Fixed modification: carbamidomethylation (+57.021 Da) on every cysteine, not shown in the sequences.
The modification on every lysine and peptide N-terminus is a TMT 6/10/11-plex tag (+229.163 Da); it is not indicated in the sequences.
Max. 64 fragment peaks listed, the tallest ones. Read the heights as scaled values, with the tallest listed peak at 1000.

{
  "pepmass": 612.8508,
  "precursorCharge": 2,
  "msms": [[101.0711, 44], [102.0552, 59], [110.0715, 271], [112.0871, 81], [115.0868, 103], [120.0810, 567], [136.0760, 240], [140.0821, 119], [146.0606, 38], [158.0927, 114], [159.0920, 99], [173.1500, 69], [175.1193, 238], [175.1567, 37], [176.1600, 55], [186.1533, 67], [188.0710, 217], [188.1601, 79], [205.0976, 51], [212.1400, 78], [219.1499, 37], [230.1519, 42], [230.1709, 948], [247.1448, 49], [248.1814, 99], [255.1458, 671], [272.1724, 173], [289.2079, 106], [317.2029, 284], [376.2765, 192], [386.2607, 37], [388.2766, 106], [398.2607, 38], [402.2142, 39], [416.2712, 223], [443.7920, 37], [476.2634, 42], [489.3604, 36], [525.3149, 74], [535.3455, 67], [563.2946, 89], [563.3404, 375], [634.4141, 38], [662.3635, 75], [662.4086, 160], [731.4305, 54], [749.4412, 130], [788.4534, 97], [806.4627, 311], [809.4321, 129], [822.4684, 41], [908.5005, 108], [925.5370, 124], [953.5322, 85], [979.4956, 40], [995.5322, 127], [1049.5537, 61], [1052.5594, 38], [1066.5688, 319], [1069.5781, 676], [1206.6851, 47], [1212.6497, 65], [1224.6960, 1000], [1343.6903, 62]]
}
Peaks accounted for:
y1	175.12
y2	272.17
y4	476.26
y5	563.29
y6	662.36
y7	809.43
y8	908.50
b1	317.20
b2	416.27
b3	563.34
b4	662.41
b5	749.44
b6	806.46
b7	953.53
y1-NH3	158.09
y2-NH3	255.15
y3-NH3	402.21
b2-H2O	398.26
b5-H2O	731.43
b6-H2O	788.45
a1	289.21
a2	388.28
a3	535.35
a4	634.41
a7	925.54
precursor	1224.70
internal-GF	205.10
internal-VF-CO	219.15
internal-VF	247.14
Imm-R-NH3	112.09
Imm-F	120.08
tag ion	230.17
Sequence: SVFVSGFPR
Confidence in the match: 99%
Other contenders: none found
Elemental formula: C55[13C]4H90N13[15N]O14; Mass error: +0.4 ppm; Bond coverage: 8 of 8; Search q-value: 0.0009; From protein: Speckle targeted PIP5K1A-regulated poly(A) polymerase (TUT1, Q9H6E5); Protein's organism: Homo sapiens; Measured neutral mass: 1223.687 Da

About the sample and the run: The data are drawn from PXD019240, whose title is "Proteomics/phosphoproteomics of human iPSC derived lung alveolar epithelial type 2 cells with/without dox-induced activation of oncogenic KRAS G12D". The sample was prepared from Homo sapiens. Sample conditions: strain: iPSC line with NKX2-1 GFP and SFTPC tdTomato reporters; material: iPSC-derived alveolar epithelial type 2 cells; genotype: doxycycline-inducible KRAS G12D in AAVS1; extract: whole proteome; tmt mix: doxycycline vs vehicle. Enzyme used for proteolysis: trypsin. Acquired on Q Exactive HF-X. Note that fragments of known charge are reported as if singly charged.